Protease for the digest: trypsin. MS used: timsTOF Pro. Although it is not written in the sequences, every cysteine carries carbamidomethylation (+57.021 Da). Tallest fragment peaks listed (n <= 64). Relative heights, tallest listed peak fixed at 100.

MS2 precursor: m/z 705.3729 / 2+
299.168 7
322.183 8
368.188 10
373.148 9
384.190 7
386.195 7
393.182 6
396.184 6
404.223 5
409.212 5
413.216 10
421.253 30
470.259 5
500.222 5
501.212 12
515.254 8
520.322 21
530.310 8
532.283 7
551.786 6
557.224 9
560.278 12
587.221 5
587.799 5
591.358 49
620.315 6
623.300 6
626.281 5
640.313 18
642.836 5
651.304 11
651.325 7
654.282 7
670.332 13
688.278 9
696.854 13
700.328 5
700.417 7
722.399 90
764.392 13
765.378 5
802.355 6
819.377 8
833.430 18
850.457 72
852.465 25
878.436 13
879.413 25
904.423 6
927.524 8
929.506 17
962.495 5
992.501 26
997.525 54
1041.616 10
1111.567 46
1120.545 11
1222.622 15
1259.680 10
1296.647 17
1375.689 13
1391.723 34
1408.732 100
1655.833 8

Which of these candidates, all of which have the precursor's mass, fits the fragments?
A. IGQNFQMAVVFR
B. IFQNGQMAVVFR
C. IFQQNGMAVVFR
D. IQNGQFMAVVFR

The answer is A. b and y ion matches: 14 for A, 9 for B, 7 for C and 9 for D.

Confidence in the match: 99%
Labelled peaks:
722.40	y6
850.46	y7
997.53	y8
591.36	y5
1111.57	y9
421.25	y3
520.32	y4
640.31	y11-NH3++
833.43	y7-NH3
1296.65	y11
670.33	b6-H2O
696.85	p-NH3++
560.28	b5
413.22	b4
819.38	b7
322.18	y2
532.28	a5
299.17	b3
802.36	b7-NH3
396.18	b4-NH3
620.32	y10++
404.22	y3-NH3